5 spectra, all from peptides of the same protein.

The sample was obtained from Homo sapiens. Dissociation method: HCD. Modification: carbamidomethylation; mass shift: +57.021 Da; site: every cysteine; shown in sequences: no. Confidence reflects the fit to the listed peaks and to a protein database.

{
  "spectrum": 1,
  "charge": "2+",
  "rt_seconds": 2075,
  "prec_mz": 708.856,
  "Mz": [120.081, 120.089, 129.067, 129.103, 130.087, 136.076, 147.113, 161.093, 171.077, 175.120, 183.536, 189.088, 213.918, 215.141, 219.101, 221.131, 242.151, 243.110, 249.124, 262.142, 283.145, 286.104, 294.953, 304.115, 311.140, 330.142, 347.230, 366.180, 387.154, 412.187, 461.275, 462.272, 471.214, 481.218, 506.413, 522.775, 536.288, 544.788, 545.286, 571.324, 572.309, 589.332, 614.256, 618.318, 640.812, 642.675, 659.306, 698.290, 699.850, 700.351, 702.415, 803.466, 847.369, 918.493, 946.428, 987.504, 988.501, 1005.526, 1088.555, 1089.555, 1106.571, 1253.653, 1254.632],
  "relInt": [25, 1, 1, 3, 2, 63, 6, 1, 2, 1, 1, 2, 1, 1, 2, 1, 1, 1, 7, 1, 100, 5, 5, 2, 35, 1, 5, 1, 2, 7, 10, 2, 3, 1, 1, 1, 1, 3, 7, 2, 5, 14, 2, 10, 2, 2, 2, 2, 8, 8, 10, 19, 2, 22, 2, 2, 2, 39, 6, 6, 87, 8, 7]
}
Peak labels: 147.113: y1 +K | 347.230: y3 +SI | 461.275: y4 +N | 589.332: y5 +Q | 702.415: y6 +I | 803.466: y7 +T | 918.493: y8 +D | 1005.526: y9 +S | 1106.571: y10 +T | 1253.653: y11 +F | 311.140: b2 +YF | 412.187: b3 +T | 614.256: b5 +SD | 129.103: y1-H2O | 130.087: y1-NH3 | 571.324: y5-H2O | 572.309: y5-NH3 | 987.504: y9-H2O | 988.501: y9-NH3 | 1088.555: y10-H2O | 1089.555: y10-NH3 | 544.788: y10-H2O++ | 618.318: y11-H2O++ | 283.145: a2 | 699.850: precursor-H2O++ | 700.351: precursor-NH3++ | 161.093: internal-TS-CO | 171.077: internal-TS-H2O | 189.088: internal-TS | 215.141: internal-TI | 221.131: internal-FT-CO | 242.151: internal-IQ | 243.110: internal-QN | 249.124: internal-FT | 286.104: internal-TSD-H2O | 304.115: internal-TSD | 330.142: internal-QNS | 120.081: immonium F | 136.076: immonium Y
Interpretation: YFTSDTIQNSIK
Conf.: confident

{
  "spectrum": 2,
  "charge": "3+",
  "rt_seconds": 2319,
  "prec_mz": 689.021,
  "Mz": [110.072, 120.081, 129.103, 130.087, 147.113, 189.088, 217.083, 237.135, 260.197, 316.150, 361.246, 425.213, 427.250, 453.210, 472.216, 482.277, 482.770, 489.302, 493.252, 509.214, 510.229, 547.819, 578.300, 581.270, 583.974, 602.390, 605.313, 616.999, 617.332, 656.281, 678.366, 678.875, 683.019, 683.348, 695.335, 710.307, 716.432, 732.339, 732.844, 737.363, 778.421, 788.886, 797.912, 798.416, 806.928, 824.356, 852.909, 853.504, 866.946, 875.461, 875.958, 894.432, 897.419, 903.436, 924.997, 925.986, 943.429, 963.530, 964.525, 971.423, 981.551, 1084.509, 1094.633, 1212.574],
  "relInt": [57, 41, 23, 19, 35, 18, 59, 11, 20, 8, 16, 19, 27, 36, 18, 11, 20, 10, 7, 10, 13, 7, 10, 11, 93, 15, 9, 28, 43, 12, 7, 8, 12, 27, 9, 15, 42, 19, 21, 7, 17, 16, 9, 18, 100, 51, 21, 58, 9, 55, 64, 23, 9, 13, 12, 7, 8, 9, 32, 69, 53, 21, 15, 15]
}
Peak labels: 147.113: y1 +K | 260.197: y2 +L | 361.246: y3 +T | 489.302: y4 +Q | 602.390: y5 +L | 716.432: y6 +N | 427.250: y7++ +H | 981.551: y8 +Q | 1094.633: y9 +I | 547.819: y9++ | 778.421: y13++ | 806.928: y14++ +G | 875.461: y15++ +H | 583.974: y15+++ | 924.997: y16++ +V | 616.999: y16+++ | 217.083: b2 +SE | 316.150: b3 +V | 453.210: b4 +H | 510.229: b5 +G | 581.270: b6 +A | 710.307: b7 +E | 824.356: b8 +N | 971.423: b9 +F | 1084.509: b10 +I | 1212.574: b11 +Q | 732.339: b13++ +HN | 788.886: b14++ +L | 852.909: b15++ +Q | 903.436: b16++ +T | 129.103: y1-H2O | 130.087: y1-NH3 | 963.530: y8-H2O | 964.525: y8-NH3 | 482.277: y8-H2O++ | 482.770: y8-NH3++ | 798.416: y14-NH3++ | 866.946: y15-NH3++ | 894.432: b16-H2O++ | 189.088: a2 | 425.213: a4 | 943.429: a9 | 683.019: precursor-H2O+++ | 683.348: precursor-NH3+++ | 237.135: internal-VH | 493.252: internal-IQHN | 110.072: immonium H | 120.081: immonium F | 617.332: y16+++ M+1 | 732.844: b13++ M+1 | 875.958: y15++ M+1
Interpretation: SEVHGAENFIQHNLQTLK
Conf.: confident

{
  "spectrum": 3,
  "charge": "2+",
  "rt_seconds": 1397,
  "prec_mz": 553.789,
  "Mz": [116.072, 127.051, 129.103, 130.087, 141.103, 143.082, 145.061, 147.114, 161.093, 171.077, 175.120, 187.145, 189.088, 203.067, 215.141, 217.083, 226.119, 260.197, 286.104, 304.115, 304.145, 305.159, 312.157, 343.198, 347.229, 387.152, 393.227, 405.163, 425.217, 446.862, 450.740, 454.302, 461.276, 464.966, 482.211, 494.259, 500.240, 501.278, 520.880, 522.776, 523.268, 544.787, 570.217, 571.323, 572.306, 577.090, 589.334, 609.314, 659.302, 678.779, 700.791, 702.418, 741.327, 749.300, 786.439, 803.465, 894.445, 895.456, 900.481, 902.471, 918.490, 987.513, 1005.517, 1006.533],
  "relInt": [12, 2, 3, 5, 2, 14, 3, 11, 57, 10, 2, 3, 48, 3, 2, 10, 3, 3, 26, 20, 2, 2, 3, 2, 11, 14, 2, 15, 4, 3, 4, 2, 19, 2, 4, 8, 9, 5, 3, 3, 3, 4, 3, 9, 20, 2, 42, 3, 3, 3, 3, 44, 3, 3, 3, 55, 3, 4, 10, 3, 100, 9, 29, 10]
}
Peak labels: 147.114: y1 +K | 260.197: y2 +I | 347.229: y3 +S | 461.276: y4 +N | 589.334: y5 +Q | 702.418: y6 +I | 803.465: y7 +T | 918.490: y8 +D | 1005.517: y9 +S | 189.088: b2 +TS | 304.115: b3 +D | 405.163: b4 +T | 129.103: y1-H2O | 130.087: y1-NH3 | 571.323: y5-H2O | 572.306: y5-NH3 | 343.198: y6-NH3++ | 786.439: y7-NH3 | 393.227: y7-H2O++ | 900.481: y8-H2O | 450.740: y8-H2O++ | 987.513: y9-H2O | 494.259: y9-H2O++ | 171.077: b2-H2O | 286.104: b3-H2O | 387.152: b4-H2O | 500.240: b5-H2O | 161.093: a2 | 544.787: precursor-H2O++ | 187.145: internal-TI-CO | 203.067: internal-SD | 215.141: internal-TI | 217.083: internal-DT
Interpretation: TSDTIQNSIK
Conf.: confident

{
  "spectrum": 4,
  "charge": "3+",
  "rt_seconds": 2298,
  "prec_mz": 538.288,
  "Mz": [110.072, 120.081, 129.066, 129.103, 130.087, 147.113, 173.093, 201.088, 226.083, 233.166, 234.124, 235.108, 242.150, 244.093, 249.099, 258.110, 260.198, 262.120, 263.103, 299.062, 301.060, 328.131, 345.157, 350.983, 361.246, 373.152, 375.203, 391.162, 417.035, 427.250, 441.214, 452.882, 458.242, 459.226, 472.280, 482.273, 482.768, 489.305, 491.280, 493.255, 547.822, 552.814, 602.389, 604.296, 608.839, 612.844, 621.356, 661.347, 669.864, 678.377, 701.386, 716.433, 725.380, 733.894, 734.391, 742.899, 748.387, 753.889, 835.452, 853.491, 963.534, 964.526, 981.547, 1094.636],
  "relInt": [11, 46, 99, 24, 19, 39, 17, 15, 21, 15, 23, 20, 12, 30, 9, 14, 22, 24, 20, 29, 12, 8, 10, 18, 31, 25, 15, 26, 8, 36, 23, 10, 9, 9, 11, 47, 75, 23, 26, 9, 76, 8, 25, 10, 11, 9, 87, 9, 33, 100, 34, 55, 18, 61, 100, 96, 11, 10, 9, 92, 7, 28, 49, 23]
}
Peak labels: 147.113: y1 +K | 260.198: y2 +L | 361.246: y3 +T | 489.305: y4 +Q | 602.389: y5 +L | 716.433: y6 +N | 853.491: y7 +H | 427.250: y7++ | 981.547: y8 +Q | 491.280: y8++ | 1094.636: y9 +I | 547.822: y9++ | 621.356: y10++ +F | 678.377: y11++ +N | 742.899: y12++ +E | 129.066: b2 +GA | 258.110: b3 +E | 129.103: y1-H2O | 130.087: y1-NH3 | 472.280: y4-NH3 | 963.534: y8-H2O | 964.526: y8-NH3 | 482.273: y8-H2O++ | 482.768: y8-NH3++ | 612.844: y10-NH3++ | 669.864: y11-NH3++ | 733.894: y12-H2O++ | 734.391: y12-NH3++ | 173.093: internal-AE-CO | 201.088: internal-AE | 226.083: internal-EN-H2O | 234.124: internal-NF-CO | 242.150: internal-IQ | 244.093: internal-EN | 262.120: internal-NF | 373.152: internal-ENF-H2O | 375.203: internal-NFI | 391.162: internal-ENF | 493.255: internal-IQHN | 110.072: immonium H | 120.081: immonium F
Interpretation: GAENFIQHNLQTLK
Conf.: confident

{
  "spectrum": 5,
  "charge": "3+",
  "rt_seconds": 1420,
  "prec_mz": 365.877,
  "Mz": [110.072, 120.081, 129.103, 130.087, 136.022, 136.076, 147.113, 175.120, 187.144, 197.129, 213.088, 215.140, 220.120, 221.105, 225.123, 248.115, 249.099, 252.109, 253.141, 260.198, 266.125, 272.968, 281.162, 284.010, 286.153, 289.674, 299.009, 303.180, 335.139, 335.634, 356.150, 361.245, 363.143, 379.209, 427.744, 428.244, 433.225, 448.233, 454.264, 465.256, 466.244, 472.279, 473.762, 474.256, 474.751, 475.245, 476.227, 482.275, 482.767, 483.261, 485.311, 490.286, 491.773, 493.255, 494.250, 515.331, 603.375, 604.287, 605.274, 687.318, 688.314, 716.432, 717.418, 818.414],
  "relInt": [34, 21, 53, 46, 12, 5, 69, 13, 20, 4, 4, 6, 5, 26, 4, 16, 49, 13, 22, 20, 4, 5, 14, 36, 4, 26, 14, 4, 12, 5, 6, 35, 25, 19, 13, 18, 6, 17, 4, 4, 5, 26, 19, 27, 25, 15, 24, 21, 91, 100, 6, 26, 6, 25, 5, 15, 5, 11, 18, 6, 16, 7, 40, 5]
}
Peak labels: 147.113: y1 +K | 260.198: y2 +L | 361.245: y3 +T | 490.286: y4 +Q[Deamidated] | 603.375: y5 +L | 717.418: y6 +N | 427.744: y7++ +H | 491.773: y8++ +Q | 379.209: b3 +IQH | 493.255: b4 +N | 129.103: y1-H2O | 130.087: y1-NH3 | 472.279: y4-H2O | 482.767: y8-H2O++ | 483.261: y8-NH3++ | 225.123: b2-NH3 | 475.245: b4-H2O | 476.227: b4-NH3 | 818.414: b7-H2O | 465.256: a4 | 187.144: internal-TL-CO | 197.129: internal-TL-H2O | 215.140: internal-TL | 252.109: internal-HN | 266.125: internal-QH | 110.072: immonium H
Interpretation: IQHNLQ[Deamidated]TLK
Conf.: confident

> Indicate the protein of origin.
Lysophosphatidic acid receptor 6 (LPAR6, P43657).

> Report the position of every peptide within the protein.
YFTSDTIQNSIK (292-303), TSDTIQNSIK (294-303), SEVHGAENFIQHNLQTLK (317-334), GAENFIQHNLQTLK (321-334), IQHNLQTLK (326-334).

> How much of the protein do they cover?
Coverage 9% (30/344 residues).